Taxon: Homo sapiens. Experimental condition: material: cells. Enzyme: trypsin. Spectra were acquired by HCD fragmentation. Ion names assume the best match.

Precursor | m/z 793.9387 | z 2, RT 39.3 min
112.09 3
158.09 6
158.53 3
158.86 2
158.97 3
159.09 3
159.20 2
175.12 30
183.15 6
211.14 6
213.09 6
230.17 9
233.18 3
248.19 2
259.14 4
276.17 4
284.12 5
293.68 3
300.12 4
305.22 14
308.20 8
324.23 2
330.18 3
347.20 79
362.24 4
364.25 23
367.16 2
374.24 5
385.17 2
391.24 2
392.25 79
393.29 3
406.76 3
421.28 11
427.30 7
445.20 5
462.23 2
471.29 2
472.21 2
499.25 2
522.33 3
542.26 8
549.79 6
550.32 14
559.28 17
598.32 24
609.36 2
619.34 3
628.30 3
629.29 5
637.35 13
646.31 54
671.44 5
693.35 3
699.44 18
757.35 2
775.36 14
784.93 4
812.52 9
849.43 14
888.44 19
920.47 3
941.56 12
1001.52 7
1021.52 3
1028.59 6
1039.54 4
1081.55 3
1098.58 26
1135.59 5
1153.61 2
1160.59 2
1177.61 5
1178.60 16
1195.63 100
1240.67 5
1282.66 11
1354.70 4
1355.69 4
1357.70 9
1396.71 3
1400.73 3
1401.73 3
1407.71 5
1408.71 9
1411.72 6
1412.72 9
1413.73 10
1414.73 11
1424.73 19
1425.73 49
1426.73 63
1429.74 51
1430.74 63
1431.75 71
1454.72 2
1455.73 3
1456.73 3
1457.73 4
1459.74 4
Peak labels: 175.12: y1 | 276.17: y2 | 347.20: y3 | 462.23: y4 | 559.28: y5 | 646.31: y6 | 775.36: y7 | 888.44: y8 | 1001.52: y9 | 1098.58: y10 | 549.79: y10 2+ | 1195.63: y11 | 598.32: y11 2+ | 392.25: b1 | 699.44: b4 | 812.52: b5 | 941.56: b6 | 1028.59: b7 | 1240.67: b9 | 158.09: y1-NH3 | 259.14: y2-NH3 | 330.18: y3-NH3 | 445.20: y4-NH3 | 542.26: y5-NH3 | 628.30: y6-H2O | 629.29: y6-NH3 | 757.35: y7-H2O | 1081.55: y10-NH3 | 1177.61: y11-H2O | 1178.60: y11-NH3 | 471.29: b2-H2O | 364.25: a1 | 671.44: a4 | 784.93: prec-H2O 2+ | 183.15: internal PL-CO | 211.14: internal PL | 213.09: internal PD | 284.12: internal PDA | 300.12: internal SPD | 308.20: internal PPL | 324.23: internal PLL | 385.17: internal PDAT | 421.28: internal PPLL | 550.32: internal PPLLE | 637.35: internal PPLLES | 112.09: R-NH3 immonium | 305.22: cleaved tag
Rank 1: (+304.21)-SPPLLESPDATR
Chance of being right: 0.99
Mods: a TMTpro tag on the N-terminus
Share of listed intensity explained: 57%
Bonds covered: 11 of 11
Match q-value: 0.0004
Species: Homo sapiens
Precursor neutral mass: 1585.863 Da
Stretches of unproven order: none